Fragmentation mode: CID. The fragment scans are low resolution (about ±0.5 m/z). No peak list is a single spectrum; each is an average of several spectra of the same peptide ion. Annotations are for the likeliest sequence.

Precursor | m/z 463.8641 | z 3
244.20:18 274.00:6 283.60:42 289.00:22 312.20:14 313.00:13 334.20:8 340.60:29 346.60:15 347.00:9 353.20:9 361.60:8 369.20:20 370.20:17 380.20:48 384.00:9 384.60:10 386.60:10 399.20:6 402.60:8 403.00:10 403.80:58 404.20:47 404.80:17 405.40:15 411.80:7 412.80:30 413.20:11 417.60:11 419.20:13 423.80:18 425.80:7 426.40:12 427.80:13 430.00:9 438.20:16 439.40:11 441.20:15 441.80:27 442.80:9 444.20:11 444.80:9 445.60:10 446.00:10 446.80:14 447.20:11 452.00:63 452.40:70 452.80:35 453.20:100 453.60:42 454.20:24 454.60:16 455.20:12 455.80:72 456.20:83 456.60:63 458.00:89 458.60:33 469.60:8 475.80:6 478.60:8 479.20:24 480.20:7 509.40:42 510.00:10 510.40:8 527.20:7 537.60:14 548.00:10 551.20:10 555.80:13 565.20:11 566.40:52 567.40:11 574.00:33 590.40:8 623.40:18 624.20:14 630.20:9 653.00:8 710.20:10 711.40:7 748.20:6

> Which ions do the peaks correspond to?
y8++	369.20
y9++ or b11++	412.80
y3	452.40
y10++	456.20
precursor-H2O+++	458.00
b6	479.20
b6 13C	480.20
y4	509.40
y6 or y14++	623.40

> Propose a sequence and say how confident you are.
* SGGGGYSSGGGGGYNR (0.99)

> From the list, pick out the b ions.
b6.